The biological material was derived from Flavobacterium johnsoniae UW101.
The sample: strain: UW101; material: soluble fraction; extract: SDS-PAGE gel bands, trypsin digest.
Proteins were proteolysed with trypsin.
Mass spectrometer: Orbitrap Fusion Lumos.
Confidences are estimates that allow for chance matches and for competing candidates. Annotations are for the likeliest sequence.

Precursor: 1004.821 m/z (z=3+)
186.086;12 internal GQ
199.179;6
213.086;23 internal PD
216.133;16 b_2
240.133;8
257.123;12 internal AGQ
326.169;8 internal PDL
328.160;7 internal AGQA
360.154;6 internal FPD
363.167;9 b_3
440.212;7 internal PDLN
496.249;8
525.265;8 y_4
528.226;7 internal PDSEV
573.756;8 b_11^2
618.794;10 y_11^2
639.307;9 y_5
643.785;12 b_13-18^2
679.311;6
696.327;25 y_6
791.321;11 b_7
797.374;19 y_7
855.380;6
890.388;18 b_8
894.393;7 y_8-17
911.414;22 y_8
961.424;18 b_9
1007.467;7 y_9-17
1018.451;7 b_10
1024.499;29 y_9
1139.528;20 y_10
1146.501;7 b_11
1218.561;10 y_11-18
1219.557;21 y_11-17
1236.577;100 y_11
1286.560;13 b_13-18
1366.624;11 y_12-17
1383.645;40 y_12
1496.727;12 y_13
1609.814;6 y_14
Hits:
  SKM(ox)PDSEVAGQASVLIFPDLNTGNNTYK (0.99)
Mods: oxidation on M3 | Calculated mass: 3011.4546 Da | Share of listed intensity explained: 94% | Cleavages seen: 18 of 27 | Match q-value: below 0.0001 | Species: Flavobacterium johnsoniae